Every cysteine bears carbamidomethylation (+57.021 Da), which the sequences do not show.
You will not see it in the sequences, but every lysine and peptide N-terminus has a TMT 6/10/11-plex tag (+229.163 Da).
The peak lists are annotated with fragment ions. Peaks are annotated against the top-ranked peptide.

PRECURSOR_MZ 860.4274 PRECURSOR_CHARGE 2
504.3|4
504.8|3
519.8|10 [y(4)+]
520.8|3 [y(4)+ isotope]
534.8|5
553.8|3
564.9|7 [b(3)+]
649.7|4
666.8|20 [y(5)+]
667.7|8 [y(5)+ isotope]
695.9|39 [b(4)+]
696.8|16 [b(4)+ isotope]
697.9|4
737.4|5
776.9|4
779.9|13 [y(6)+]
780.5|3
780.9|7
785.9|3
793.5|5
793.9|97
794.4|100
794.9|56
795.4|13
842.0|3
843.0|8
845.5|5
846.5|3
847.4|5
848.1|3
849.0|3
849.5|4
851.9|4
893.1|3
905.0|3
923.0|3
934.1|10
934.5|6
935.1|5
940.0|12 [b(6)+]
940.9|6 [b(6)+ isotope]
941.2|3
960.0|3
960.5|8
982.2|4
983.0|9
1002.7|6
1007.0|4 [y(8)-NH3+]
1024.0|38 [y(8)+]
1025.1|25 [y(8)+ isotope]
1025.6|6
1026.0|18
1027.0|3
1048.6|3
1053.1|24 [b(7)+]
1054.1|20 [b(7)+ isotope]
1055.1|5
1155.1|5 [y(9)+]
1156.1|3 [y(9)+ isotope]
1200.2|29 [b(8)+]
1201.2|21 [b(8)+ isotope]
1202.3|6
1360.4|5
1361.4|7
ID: FSTMPFLFCNIN [high, 99%]
Chemical formula: C77[13C]4H119N16[15N]O20S2 | Calculated monoisotopic mass: 1718.8363 Da | Precursor mass error: +2.3 ppm | Cleavages seen: 5 of 11 | Taxon: Homo sapiens | Neutral mass: 1718.840 Da | Order not fixed by the main ion series: F1-T3, P5-F6, C9-N12

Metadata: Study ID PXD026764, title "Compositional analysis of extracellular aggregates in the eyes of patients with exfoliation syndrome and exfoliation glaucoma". Sampled organism(s): Homo sapiens. Digestion enzyme: trypsin. Tandem mass spectra were obtained on Orbitrap Fusion by means of CID fragmentation. MS2 resolution: low (0.5 m/z tolerance).